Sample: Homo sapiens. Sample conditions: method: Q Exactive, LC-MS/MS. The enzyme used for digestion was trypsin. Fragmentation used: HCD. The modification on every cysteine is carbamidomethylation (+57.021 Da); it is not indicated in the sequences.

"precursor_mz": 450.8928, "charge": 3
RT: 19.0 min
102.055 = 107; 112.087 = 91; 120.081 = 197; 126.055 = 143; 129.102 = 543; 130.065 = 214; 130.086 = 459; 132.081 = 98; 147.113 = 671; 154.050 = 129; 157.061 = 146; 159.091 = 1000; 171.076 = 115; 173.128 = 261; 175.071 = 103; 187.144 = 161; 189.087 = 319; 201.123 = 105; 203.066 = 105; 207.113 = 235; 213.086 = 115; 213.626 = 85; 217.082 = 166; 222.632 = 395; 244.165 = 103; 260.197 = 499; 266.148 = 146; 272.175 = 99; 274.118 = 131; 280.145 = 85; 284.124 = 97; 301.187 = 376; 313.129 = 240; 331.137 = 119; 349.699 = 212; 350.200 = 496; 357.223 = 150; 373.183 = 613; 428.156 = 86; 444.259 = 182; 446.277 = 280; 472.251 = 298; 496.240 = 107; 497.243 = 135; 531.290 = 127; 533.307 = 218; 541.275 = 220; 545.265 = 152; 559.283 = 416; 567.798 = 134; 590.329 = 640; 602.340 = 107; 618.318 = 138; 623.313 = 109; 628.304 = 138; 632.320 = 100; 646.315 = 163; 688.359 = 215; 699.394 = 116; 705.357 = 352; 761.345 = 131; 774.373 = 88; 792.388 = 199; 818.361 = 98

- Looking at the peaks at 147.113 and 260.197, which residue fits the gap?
  The separation is 113.084, consistent with leucine or isoleucine (L/I) at residue mass 113.084.

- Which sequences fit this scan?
  1. SERVSSDGSWLK (prob. 99%)

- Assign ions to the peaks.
  102.055 imm E; 112.087 imm R-NH3; 129.102 y(1)-H2O; 130.086 y(1)-NH3; 147.113 y(1); 157.061 internal SS-H2O; 159.091 imm W; 175.071 internal SS; 189.087 a(2); 203.066 internal SD; 217.082 b(2); 260.197 y(2); 274.118 internal SW; 280.145 b(5)^2+; 313.129 internal GSW-H2O; 331.137 internal GSW; 373.183 b(3); 444.259 a(4); 446.277 y(3); 472.251 b(4); 531.290 a(5); 533.307 y(4); 541.275 b(5)-H2O; 559.283 b(5); 567.798 y(10)^2+; 590.329 y(5); 618.318 a(6); 623.313 y(11)-H2O^2+; 628.304 b(6)-H2O; 632.320 y(11)^2+; 646.315 b(6); 705.357 y(6); 761.345 b(7); 774.373 y(7)-H2O; 792.388 y(7); 818.361 b(8)